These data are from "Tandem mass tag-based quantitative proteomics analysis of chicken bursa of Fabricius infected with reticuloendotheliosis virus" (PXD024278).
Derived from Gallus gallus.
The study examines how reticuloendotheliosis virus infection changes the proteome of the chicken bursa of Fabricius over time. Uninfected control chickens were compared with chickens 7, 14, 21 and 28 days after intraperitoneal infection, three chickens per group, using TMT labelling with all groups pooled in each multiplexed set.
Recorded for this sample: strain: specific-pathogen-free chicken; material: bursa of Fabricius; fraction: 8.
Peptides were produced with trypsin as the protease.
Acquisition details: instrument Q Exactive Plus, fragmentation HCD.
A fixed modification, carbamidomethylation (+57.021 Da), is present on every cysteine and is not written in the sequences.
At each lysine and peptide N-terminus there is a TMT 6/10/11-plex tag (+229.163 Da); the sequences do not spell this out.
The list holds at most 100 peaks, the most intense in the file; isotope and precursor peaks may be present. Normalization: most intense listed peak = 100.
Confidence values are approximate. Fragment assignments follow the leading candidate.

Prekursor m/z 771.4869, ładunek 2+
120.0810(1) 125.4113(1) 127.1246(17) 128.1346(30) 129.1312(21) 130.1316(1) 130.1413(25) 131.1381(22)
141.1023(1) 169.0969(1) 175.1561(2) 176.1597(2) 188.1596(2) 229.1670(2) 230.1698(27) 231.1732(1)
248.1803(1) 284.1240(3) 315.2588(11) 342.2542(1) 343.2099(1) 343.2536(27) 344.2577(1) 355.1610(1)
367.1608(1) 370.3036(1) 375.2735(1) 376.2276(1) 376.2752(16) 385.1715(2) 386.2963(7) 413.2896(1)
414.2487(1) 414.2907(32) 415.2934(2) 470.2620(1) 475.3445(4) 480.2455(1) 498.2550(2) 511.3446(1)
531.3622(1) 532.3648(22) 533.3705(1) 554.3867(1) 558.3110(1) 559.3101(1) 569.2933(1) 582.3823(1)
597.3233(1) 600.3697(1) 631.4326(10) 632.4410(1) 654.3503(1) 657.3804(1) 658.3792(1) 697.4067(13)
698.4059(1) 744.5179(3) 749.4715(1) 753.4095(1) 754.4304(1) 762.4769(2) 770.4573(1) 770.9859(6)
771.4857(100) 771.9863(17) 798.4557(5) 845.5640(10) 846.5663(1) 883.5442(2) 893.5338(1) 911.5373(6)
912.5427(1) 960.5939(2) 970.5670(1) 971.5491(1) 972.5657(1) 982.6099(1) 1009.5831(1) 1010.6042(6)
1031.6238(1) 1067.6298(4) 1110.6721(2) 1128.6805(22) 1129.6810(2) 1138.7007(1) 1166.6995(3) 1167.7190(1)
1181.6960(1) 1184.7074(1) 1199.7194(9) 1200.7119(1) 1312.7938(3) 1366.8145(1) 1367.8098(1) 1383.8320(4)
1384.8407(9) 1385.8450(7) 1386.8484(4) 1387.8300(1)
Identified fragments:
ion	m/z
y1	376.2752
y2	475.3445
y3	532.3648
y4	631.4326
y5	744.5179
y6	845.5640
y7	960.5939
y8	1031.6238
y9	1128.6805
y10	1199.7194
b1	343.2536
b2	414.2907
b3	511.3446
b4	582.3823
b5	697.4067
b6	798.4557
b7	911.5373
b8	1010.6042
b9	1067.6298
b10	1166.6995
y9-H2O	1110.6721
b7-H2O	893.5338
a1	315.2588
a2	386.2963
a4	554.3867
a6	770.4573
a7	883.5442
a8	982.6099
a10	1138.7007
parent-H2O²⁺	762.4769
parent²⁺	771.4857
internal AP-CO	141.1023
internal AP	169.0969
internal PAD	284.1240
internal APAD	355.1610
internal PADT	385.1715
internal PADTL	498.2550
internal PADTLV	597.3233
cleaved tag	230.1698
reporter ion	127.1246
reporter ion	128.1346
reporter ion	129.1312
reporter ion	130.1316
reporter ion	130.1413
reporter ion	131.1381
cleaved tag+i	231.1732
b1+i	344.2577
b2+i	415.2934
y3+i	533.3705
y4+i	632.4410
b5+i	698.4059
parent²⁺+i	771.9863
y6+i	846.5663
b7+i	912.5427
y9+i	1129.6810
Best match: LAPADTLVGVK (confidence 0.99)
Elemental formula: C65[13C]8H126N14[15N]2O19 | Error: -0.1 ppm | Share of listed intensity explained: 88% | Bond coverage: 10 of 10 | Protein: Marker of proliferation Ki-67 (MKI67, A0A8V0XI12) | Order taken from the database: none